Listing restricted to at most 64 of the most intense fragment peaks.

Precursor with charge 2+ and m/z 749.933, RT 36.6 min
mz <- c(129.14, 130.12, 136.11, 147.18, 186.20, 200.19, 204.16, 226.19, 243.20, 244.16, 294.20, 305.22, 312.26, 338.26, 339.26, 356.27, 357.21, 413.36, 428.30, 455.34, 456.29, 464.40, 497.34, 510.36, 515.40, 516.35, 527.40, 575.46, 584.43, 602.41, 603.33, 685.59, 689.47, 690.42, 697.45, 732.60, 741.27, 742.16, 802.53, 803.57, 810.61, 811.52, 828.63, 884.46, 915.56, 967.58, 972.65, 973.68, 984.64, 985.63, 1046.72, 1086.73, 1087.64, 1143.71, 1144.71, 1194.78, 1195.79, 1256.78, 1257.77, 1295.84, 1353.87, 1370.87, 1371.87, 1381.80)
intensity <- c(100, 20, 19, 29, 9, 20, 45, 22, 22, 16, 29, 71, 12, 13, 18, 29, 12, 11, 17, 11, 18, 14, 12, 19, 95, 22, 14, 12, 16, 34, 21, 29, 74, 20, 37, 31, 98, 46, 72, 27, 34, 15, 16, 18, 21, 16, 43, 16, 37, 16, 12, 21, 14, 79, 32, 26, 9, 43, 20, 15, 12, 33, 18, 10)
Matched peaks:
mz,ion
147.18,y1 +K
204.16,y2 +G
305.22,y3 +T
515.40,y5 +PL
602.41,y6 +S
689.47,y7 +S
802.53,y8 +I
915.56,y9 +I
972.65,y10 +G
1086.73,y11 +N
1143.71,y12 +G
1256.78,y13 +I
1370.87,y14 +N
243.20,b2 +KN
356.27,b3 +I
413.36,b4 +G
527.40,b5 +N
584.43,b6 +G
697.45,b7 +I
810.61,b8 +I
984.64,b10 +SS
1194.78,b12 +PL
1295.84,b13 +T
129.14,y1-H2O
186.20,y2-H2O
497.34,y5-H2O
226.19,b2-NH3
338.26,b3-H2O
339.26,b3-NH3
510.36,b5-NH3
967.58,b10-NH3
741.27,parent-H2O++
516.35,y5 iso1
690.42,y7 iso1
803.57,y8 iso1
811.52,b8 iso1
973.68,y10 iso1
985.63,b10 iso1
1087.64,y11 iso1
1144.71,y12 iso1
1195.79,b12 iso1
1257.77,y13 iso1
1371.87,y14 iso1
ID: KNIGNGIISSPLTGK (confidence 99%)
Formula: C65H115N19O21
Calculated monoisotopic mass: 1497.8515 Da
Explained intensity: 78%
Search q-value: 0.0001
Source protein: Ubiquitin carboxyl-terminal hydrolase 36 (USP36, Q9P275)
Position in protein: 455-469
Organism: Homo sapiens
Neutral mass: 1497.851 Da
Stretches of unproven order: P11-L12

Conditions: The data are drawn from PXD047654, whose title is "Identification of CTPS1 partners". The sample was sourced from Homo sapiens. Sample conditions: strain: HEK293T; material: cells; extract: GFP-Trap immunoprecipitate, on-bead tryptic digest. Enzymatic digestion was performed using trypsin. Note that the data were acquired on Orbitrap Fusion with HCD fragmentation. Fragment masses are of low resolution, good to about 0.5 m/z.